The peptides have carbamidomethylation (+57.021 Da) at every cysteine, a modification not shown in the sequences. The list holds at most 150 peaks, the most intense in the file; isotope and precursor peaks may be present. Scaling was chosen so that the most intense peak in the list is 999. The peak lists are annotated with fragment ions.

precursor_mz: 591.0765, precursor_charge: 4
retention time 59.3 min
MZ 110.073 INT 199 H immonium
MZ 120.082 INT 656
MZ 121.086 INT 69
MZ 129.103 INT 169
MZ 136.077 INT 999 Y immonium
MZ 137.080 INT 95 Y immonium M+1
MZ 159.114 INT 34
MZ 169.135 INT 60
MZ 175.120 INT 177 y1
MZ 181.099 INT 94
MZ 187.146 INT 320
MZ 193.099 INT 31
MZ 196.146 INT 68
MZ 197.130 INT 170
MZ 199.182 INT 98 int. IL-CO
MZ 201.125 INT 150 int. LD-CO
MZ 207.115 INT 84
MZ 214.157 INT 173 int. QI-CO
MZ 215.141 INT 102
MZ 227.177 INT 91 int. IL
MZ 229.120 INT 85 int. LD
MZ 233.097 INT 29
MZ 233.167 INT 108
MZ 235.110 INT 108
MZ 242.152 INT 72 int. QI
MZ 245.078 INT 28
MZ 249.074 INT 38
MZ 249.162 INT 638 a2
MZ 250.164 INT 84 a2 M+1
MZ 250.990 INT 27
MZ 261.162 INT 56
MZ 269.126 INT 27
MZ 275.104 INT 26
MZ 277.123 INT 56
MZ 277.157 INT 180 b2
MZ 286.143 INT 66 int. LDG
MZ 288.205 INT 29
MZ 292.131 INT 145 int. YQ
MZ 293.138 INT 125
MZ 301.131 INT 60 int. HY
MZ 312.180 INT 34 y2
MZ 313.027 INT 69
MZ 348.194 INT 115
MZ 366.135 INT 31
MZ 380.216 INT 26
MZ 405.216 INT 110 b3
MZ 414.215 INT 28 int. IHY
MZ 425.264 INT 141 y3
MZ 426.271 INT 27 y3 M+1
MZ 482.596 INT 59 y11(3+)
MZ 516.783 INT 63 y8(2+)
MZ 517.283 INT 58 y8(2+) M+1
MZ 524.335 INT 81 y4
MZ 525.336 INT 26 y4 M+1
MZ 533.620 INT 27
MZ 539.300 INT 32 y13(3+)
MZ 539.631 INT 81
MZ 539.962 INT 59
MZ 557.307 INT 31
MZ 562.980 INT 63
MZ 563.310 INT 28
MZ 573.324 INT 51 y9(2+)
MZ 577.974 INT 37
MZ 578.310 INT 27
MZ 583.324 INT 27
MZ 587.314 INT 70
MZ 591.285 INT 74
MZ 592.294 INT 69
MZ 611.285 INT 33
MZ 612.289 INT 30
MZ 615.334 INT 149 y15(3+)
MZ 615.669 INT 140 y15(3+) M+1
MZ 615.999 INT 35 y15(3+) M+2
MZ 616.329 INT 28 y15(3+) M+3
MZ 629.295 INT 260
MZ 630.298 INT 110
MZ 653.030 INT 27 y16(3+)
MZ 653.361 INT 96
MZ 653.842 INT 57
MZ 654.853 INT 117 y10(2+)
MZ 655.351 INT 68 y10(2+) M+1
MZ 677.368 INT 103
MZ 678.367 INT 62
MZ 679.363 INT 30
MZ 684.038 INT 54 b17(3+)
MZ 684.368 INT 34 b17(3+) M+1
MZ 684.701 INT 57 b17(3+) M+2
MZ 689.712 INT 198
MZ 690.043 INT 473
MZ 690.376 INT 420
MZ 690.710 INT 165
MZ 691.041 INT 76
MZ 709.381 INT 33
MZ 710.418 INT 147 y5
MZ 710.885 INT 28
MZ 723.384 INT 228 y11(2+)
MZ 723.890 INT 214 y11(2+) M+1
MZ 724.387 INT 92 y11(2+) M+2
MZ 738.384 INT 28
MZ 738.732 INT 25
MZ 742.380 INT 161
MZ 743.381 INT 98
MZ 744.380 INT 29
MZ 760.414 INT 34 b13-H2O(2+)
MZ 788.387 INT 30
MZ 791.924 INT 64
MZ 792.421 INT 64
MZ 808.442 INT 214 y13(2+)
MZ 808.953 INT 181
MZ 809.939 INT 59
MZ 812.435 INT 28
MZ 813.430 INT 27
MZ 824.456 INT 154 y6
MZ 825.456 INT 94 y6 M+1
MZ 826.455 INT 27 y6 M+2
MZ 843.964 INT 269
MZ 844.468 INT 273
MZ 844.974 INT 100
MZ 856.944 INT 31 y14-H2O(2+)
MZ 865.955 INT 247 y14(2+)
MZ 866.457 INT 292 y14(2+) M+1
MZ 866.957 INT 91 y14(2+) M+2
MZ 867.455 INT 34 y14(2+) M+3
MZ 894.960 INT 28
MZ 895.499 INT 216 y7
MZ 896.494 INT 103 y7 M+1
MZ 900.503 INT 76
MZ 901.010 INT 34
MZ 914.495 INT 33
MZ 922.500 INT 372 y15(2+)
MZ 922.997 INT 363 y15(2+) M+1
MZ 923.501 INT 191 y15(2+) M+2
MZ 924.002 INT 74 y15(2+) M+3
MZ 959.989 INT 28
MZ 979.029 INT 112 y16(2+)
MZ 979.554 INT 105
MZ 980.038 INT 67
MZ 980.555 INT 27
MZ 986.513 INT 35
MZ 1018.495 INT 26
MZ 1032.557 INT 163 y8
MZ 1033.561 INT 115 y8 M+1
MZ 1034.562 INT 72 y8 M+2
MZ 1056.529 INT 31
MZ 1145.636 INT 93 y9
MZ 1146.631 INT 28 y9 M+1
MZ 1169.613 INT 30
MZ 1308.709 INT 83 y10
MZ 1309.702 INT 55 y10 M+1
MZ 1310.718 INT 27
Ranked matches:
- LYQILDGIHYLHANWVLHR (confidence 0.99)
PTMs: none; Chemical formula: C112H165N31O26; Theoretical neutral mass: 2360.2542 Da; Intensity explained: 54%; Bonds covered: 16 of 18; Observed mass: 2360.277 Da; Residues whose order the peaks leave open: L1-Y2, G7-I8

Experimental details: The sample was sourced from Homo sapiens. The fragmentation method was HCD.